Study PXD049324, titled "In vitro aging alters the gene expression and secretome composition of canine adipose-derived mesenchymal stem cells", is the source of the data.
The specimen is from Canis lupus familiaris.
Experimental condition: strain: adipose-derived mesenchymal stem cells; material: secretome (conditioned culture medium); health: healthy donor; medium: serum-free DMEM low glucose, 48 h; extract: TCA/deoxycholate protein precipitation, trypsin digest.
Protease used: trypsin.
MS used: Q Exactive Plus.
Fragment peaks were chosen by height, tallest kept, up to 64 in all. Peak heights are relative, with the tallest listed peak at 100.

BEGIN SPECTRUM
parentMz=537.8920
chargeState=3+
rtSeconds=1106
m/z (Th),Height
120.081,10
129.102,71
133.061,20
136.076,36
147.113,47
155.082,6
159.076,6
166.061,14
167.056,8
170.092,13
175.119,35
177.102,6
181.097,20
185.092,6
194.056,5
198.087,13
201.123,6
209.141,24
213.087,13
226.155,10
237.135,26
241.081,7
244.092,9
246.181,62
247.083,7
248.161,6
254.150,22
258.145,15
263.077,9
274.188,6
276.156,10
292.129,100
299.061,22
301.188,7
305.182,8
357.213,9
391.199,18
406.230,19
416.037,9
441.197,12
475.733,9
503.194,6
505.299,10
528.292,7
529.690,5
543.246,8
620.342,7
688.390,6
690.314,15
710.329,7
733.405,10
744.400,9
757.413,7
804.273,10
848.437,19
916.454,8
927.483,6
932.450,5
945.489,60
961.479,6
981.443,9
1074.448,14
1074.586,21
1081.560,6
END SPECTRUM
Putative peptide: DQEEEGPHFC(+57.02)AHR (confidence 90%)
Molecular formula: C66H94N22O24S; Cleavages seen: 5 of 12; Protein: Galectin-3-binding protein (CANT1, A0A8C0RWJ2); Organism: Canis lupus; Order not fixed by the main ion series: D1-Q2, G6-H8, C10-H12
Fragment ions:
175.119,y1
543.246,y4
690.314,y5
981.443,y8
244.092,b2
120.081,imm F